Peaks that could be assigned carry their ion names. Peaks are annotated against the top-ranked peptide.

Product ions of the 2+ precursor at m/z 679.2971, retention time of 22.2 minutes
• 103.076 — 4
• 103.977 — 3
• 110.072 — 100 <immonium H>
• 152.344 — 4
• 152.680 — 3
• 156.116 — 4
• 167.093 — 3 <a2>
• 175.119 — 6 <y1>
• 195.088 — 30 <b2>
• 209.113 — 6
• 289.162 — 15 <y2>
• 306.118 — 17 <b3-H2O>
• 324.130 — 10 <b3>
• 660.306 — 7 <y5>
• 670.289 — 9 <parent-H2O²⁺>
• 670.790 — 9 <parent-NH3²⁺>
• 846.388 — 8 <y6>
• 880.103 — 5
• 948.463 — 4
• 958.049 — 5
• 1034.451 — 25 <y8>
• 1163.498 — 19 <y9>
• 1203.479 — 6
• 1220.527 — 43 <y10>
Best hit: HGESTWNQENR (secure, 99%)
Elemental formula: C55H80N20O21
Monoisotopic mass: 1356.5807 Da
Intensity explained: 87%
Bonds covered: 7 of 10
Protein: Phosphoglycerate mutase 2 (PGAM2, P15259)
Protein positions: 11-21
Neutral mass: 1356.580 Da
Residues the ladder does not order: S4-T5, N7-E9

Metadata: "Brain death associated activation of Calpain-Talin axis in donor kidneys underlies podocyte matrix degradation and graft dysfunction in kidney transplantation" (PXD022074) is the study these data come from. Taxon: Homo sapiens. Recorded for this sample: run type: fraction series; material: kidney cortex biopsy, pooled; fraction: gel slice 18. Digested with trypsin. Acquisition was done on Q Exactive HF.